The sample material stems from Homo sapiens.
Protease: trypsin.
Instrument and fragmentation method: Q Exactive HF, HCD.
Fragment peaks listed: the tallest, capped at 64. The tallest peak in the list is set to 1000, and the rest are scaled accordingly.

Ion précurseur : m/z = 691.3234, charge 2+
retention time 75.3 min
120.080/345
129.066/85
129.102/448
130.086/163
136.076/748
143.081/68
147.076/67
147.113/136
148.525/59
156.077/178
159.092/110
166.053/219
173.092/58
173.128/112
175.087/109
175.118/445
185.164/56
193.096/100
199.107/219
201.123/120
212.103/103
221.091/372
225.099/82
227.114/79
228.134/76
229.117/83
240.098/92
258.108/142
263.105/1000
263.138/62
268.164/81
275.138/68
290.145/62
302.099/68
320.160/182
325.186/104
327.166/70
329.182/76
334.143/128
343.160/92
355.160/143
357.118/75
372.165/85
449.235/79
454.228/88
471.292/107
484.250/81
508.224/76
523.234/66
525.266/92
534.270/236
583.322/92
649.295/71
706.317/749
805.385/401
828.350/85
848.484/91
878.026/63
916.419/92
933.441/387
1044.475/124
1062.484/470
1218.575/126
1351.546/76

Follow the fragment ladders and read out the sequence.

With a charge of 2+, the precursor at m/z 691.3234 amounts to 1380.632 Da as a neutral molecule.

y series from the C-terminal end, starting value H2O + H+ (19.018):
y1 175.118: +156.100 = R
y2 290.145: +115.027 = D
y4 534.270: +244.125 = a gap, perhaps F + P, or L/I + M
y5 649.295: +115.025 = D
y6 706.317: +57.022 = G
y7 805.385: +99.068 = V
y8 933.441: +128.056 = Q
y9 1062.484: +129.043 = E
y 1218.575: +156.091 = a gap, perhaps R, or G + V
Subtracting the last y ion from MH+: 163.06 = Y

b ladder from the N-terminus, baseline proton = 1.007:
b2 221.091: +220.084 = a gap, perhaps G + Y
b3 320.160: +99.069 = V

b 221.091 plus y 1218.575 differs from the neutral mass plus two protons by 57.02 = G

Partial sequence: YGVEQVGD(244.125 Da)DR.

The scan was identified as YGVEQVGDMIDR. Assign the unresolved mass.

MI weighs 244.125, for the gap of 244.125.
Total: 1380.634 Da calculated, 1380.632 Da from the precursor.

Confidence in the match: 99%
Peak labels:
136.076	immonium Y
175.118	y1
193.096	a2
201.123	internal-VE-CO
221.091	b2
228.134	internal-QV
229.117	internal-VE
240.098	internal-EQ-H2O
258.108	internal-EQ
290.145	y2
320.160	b3
523.234	y9-NH3++
534.270	y4
649.295	y5
706.317	y6
805.385	y7
916.419	y8-NH3
933.441	y8
1044.475	y9-H2O
1062.484	y9
1218.575	y11